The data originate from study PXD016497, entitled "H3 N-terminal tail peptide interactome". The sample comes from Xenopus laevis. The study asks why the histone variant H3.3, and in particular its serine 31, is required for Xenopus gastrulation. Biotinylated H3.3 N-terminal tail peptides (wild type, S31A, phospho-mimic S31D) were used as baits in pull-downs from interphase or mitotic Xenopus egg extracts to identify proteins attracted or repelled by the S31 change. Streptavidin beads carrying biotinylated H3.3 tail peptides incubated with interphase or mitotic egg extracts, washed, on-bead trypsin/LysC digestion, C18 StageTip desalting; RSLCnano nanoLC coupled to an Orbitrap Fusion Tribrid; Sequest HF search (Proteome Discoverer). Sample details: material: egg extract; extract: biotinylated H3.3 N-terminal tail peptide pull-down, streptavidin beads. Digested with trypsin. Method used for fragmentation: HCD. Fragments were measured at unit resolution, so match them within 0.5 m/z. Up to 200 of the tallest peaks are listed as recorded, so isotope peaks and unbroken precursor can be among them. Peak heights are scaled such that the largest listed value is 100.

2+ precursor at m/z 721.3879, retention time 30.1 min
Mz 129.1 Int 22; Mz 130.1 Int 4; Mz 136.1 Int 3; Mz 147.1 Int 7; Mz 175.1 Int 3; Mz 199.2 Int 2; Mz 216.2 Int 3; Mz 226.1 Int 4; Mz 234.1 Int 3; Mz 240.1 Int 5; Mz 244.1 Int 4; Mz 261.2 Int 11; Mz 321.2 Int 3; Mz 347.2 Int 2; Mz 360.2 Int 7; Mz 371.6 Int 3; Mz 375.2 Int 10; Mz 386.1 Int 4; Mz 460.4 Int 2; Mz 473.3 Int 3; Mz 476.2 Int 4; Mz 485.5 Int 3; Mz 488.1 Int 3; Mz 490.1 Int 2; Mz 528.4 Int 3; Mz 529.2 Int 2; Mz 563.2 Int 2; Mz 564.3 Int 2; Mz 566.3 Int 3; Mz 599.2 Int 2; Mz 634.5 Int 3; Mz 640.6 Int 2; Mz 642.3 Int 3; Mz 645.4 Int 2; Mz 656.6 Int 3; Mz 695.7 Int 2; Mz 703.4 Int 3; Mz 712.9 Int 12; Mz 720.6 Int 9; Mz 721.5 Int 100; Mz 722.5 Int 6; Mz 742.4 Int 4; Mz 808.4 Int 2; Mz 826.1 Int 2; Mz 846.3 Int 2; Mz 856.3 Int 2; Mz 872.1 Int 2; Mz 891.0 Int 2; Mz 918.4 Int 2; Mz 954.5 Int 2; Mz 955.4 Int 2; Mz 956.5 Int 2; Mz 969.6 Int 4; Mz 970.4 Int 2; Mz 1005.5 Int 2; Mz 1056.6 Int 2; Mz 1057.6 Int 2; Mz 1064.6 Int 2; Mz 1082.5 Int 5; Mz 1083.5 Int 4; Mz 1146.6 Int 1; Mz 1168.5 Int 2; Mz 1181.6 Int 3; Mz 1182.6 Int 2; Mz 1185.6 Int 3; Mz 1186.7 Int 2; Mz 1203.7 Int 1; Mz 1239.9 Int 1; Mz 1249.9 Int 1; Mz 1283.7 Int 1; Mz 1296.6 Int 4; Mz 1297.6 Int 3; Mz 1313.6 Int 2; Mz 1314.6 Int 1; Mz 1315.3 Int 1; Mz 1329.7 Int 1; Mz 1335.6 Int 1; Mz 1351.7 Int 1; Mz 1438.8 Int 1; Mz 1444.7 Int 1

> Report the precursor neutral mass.
The expression (m/z − 1.00728) × 2 evaluates to 1440.761 Da.

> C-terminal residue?
That is lysine (K).

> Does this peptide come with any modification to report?
No modification to report.

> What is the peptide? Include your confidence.
1. KQETFYTAIVNK, 0.99

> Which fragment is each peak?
{"129.1": "y1-H2O", "136.1": "imm(Y)", "147.1": "y1", "240.1": "b2-NH3", "244.1": "y2-NH3", "261.2": "y2", "360.2": "y3", "386.1": "b3", "473.3": "y4", "645.4": "y6", "712.9": "precursor-H2O 2+", "808.4": "y7", "955.4": "y8", "969.6": "b8", "970.4": "b8 isotope", "1056.6": "y9", "1064.6": "b9-H2O", "1082.5": "b9", "1083.5": "b9 isotope", "1181.6": "b10", "1182.6": "b10 isotope", "1185.6": "y10", "1186.7": "y10 isotope", "1296.6": "y11-NH3", "1297.6": "y11-NH3 isotope", "1313.6": "y11", "1314.6": "y11 isotope"}